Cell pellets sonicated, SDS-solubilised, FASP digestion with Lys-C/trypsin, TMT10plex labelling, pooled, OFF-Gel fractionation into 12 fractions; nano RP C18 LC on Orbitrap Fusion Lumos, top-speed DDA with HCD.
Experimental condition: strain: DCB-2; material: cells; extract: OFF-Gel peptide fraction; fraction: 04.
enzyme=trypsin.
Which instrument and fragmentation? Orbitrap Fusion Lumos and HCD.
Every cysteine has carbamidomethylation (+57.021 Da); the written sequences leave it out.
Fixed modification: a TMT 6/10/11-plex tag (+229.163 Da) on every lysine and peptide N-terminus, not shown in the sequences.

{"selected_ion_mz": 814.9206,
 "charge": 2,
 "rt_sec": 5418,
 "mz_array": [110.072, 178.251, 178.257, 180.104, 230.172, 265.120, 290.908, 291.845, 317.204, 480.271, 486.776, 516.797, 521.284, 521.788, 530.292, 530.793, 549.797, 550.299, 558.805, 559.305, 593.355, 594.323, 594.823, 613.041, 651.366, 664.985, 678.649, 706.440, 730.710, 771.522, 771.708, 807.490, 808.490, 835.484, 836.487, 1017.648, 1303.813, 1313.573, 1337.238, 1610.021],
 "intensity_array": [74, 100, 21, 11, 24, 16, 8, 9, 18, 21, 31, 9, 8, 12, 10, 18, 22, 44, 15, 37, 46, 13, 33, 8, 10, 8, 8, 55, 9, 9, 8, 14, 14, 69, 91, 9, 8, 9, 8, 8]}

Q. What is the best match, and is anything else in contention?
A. SYLLEHSGALM(+15.99)Y (0.99)

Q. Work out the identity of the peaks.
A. {"immonium H": 110.07, "b5": 835.48, "b4": 706.44, "b3": 593.36, "b6(2+)": 486.78, "intact tag": 230.17, "b8-H2O(2+)": 549.80, "b2": 480.27, "b1": 317.20, "y2-CH4SO": 265.12, "b8(2+)": 558.81, "a5 13C": 808.49, "a5": 807.49, "b9(2+)": 594.32, "b7(2+)": 530.29, "b7-H2O(2+)": 521.28}

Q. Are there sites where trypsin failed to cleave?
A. No missed sites.

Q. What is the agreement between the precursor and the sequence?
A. The computed m/z is 814.9132; the error is therefore +9.1 ppm.